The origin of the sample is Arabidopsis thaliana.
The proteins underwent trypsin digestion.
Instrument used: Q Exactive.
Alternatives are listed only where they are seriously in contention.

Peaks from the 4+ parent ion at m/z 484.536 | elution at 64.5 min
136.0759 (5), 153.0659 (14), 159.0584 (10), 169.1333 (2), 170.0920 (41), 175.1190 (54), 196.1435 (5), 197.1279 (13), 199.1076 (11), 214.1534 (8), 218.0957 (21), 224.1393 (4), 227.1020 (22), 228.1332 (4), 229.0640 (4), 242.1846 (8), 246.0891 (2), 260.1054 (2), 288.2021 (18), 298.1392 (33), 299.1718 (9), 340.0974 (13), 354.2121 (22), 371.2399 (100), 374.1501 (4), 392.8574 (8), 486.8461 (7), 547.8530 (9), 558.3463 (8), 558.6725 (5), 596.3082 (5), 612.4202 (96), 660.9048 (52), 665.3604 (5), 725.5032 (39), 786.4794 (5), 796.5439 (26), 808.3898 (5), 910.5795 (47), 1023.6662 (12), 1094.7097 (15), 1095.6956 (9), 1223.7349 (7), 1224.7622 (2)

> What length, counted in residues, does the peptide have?
Residues: 17.

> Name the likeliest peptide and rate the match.
NMQLKPEALNALKLPVR (confidence 0.99)

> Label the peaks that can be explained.
371.2399 -> y3+, 612.4202 -> y5+, 175.1190 -> y1+, 660.9048 -> y12++, 910.5795 -> y8+, 725.5032 -> y6+, 298.1392 -> internal-PEA, 796.5439 -> y7+, 227.1020 -> internal-PE, 354.2121 -> y3-NH3+, 218.0957 -> a2+, 1094.7097 -> y10+, 197.1279 -> internal-PV, 1023.6662 -> y9+, 199.1076 -> internal-PE-CO, 299.1718 -> internal-ALN, 547.8530 -> y10++, 242.1846 -> internal-LK, 1223.7349 -> y11+, 596.3082 -> internal-PEALNA, 229.0640 -> b2-NH3+, 374.1501 -> b3+, 228.1332 -> internal-LN, 169.1333 -> internal-PV-CO, 260.1054 -> internal-MQ, 246.0891 -> b2+

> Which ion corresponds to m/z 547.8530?
At m/z 547.8530 the ion is y10++, which denotes the last 10 residues (ALNALKLPVR), charge 2+.

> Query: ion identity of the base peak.
m/z: 371.2399 | Ion: y3+ | Description: the last 3 residues (PVR), charge 1+

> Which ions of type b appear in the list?
b2 and b3.

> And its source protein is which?
Pleckstrin homology (PH) domain-containing protein (DL4605C, F4JNE2), residues 39 to 55; the same sequence is also encoded elsewhere (other genes: 3).